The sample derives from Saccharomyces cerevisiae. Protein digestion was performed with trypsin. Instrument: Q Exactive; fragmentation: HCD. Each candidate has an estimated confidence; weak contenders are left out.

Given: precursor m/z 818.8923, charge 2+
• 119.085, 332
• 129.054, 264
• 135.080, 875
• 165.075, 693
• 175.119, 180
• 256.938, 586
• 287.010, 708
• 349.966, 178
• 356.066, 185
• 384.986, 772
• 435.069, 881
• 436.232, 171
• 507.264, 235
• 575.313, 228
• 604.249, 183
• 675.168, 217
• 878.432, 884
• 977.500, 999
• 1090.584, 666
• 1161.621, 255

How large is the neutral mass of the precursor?
1635.770 Da, from (m/z − 1.00728) × 2.

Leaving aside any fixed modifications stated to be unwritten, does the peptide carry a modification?
No, none.

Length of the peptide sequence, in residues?
It has 15 residues.

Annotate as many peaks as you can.
y1 +R	175.119
y3 +NF	436.232
y4 +A	507.264
y7 +EEL	878.432
y8 +V	977.500
y9 +L	1090.584
y10 +A	1161.621

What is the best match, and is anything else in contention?
GSSDEALVEELANFR
How sure: confident, 99%

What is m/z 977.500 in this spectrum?
Peak at m/z 977.500, assigned y8: the last 8 residues (VEELANFR), charge 1+.